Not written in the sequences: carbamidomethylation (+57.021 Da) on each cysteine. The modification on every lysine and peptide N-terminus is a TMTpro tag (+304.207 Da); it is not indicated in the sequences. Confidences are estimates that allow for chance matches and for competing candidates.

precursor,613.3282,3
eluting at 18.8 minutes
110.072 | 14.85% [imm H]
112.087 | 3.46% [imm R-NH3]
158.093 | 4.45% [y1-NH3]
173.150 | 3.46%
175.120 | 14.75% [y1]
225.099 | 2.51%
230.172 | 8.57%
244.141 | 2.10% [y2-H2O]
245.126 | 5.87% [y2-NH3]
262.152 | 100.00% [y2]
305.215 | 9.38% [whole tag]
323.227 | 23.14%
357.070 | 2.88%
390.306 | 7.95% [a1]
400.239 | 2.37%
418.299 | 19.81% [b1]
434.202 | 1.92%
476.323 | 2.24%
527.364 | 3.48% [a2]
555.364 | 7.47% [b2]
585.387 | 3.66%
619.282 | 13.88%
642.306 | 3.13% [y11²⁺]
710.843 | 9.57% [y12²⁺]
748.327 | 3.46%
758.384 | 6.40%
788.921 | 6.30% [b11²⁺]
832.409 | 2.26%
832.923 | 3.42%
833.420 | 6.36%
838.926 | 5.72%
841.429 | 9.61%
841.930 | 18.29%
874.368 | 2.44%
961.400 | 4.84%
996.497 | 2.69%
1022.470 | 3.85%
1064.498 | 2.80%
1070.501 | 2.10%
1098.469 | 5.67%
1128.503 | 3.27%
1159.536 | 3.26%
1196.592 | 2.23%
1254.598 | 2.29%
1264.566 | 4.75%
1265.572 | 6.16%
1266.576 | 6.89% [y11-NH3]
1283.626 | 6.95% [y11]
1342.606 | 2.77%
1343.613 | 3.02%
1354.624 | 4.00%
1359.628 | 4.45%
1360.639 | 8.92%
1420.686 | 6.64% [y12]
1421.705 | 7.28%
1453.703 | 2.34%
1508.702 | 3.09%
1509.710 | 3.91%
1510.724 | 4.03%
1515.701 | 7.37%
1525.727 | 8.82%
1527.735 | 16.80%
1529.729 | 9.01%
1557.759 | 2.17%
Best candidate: IHIDVSELDSYSR (0.85)
Precursor error: +4.6 ppm
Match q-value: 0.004
From protein: Gamma-aminobutyric acid receptor subunit gamma-3 (Gabrg3, P27681)
Protein positions: 434-446
Species: Mus musculus
Neutral mass: 1836.963 Da
Residues the ladder does not order: I3-Y11

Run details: The sample was sourced from Mus musculus. Sample conditions: material: medial prefrontal cortex. For digestion, trypsin was used. Instrument = Orbitrap Fusion Lumos.